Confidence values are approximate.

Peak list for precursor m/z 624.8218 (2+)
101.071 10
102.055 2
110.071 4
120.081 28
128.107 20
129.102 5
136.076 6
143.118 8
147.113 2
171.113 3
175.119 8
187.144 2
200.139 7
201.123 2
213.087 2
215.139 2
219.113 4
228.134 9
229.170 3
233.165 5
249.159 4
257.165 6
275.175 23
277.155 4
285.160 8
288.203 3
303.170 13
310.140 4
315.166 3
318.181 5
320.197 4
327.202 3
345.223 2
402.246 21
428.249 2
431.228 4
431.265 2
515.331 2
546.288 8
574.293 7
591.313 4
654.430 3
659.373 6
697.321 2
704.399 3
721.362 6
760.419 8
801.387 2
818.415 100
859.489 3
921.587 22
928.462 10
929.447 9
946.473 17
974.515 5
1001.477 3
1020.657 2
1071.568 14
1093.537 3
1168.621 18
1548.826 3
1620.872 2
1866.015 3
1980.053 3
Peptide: (+42.01)-LFQPFGNVER
Assignment confidence: likely
Runners-up: none found
Peak assignments: 818.415 is y7, 120.081 is F immonium, 275.175 is a2, 128.107 is a1, 946.473 is y8, 303.170 is b2, 101.071 is Q immonium, 928.462 is b8-NH3, 929.447 is y8-NH3, 175.119 is y1, 285.160 is b2-H2O, 574.293 is y5, 721.362 is y6, 431.228 is b3, 1093.537 is y9, 801.387 is y7-NH3, 102.055 is E immonium

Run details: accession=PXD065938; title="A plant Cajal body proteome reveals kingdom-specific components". This one is from Nicotiana benthamiana. Conditions of this sample: material: leaf nuclear fractions and isolated Cajal bodies; extract: fluorescence-activated sorted nuclei and particles, crosslink reversed; method: label-free, Orbitrap Exploris 480, top20 HCD; pooled peak list. Protease for the digest: trypsin. Charge deconvolution was applied to those fragments whose charge was readable.